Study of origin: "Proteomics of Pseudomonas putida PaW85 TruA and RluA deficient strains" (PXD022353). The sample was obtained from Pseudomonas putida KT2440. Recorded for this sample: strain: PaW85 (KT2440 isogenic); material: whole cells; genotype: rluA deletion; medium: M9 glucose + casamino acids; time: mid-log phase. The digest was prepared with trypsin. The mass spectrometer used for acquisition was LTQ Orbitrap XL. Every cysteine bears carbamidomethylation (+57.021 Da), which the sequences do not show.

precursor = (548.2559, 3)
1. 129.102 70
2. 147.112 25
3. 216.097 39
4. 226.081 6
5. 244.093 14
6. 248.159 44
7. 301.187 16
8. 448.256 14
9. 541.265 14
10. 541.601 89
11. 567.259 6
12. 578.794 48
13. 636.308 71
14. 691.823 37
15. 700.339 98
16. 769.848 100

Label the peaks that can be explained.
y1 (147.112), y3 (301.187), y4 (448.256), y11^2 (578.794), y12^2 (636.308), y13^2 (700.339), b2 (244.093), y1-H2O (129.102), y13-NH3^2 (691.823), b2-H2O (226.081), a2 (216.097)

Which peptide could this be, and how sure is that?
{"NEQDAGRDTAHFGPK": 0.90}